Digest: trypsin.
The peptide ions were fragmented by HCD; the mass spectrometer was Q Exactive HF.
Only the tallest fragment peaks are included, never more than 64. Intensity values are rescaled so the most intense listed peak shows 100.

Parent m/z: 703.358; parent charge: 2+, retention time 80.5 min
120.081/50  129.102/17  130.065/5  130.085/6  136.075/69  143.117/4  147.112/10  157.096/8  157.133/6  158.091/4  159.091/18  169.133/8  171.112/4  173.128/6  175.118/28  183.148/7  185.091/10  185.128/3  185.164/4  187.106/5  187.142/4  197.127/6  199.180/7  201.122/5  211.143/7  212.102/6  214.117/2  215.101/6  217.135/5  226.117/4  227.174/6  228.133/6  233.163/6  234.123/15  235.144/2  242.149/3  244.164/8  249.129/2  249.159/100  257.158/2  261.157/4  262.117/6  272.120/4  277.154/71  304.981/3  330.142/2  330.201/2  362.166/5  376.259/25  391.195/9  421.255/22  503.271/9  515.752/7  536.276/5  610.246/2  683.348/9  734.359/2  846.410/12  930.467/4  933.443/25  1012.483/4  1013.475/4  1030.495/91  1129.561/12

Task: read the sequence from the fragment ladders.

The neutral mass is 1404.701 Da for the 2+ precursor at m/z 703.358.

y series, read from the C-terminus, starting from water plus a proton (19.018):
y1 175.118: +156.100 = R
y3 421.255: +246.137 = a gap consistent with F + V
y4 536.276: +115.021 = D
y5 683.348: +147.072 = F
y6 846.410: +163.062 = Y
y7 933.443: +87.033 = S
y8 1030.495: +97.052 = P
y9 1129.561: +99.066 = V
End of the y ladder to MH+: 276.15 = a gap consistent with L/I + Y

From these steps alone: (276.15 Da)VPSYFD(246.137 Da)R.

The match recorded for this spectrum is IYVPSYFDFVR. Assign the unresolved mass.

IY weighs 276.147, for the gap of 276.15.
FV weighs 246.137, for the gap of 246.137.
Peptide mass: 1404.708 Da (calculated).

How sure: near certain
Peaks accounted for: 120.081 (imm F) | 136.075 (imm Y) | 157.096 (internal-PS-CO) | 158.091 (y1-NH3) | 169.133 (internal-VP-CO) | 175.118 (y1) | 185.091 (internal-PS) | 197.127 (internal-VP) | 249.159 (a2) | 257.158 (y2-NH3) | 277.154 (b2) | 421.255 (y3) | 515.752 (y8++) | 536.276 (y4) | 610.246 (internal-PSYFD) | 683.348 (y5) | 846.410 (y6) | 933.443 (y7) | 1012.483 (y8-H2O) | 1013.475 (y8-NH3) | 1030.495 (y8) | 1129.561 (y9)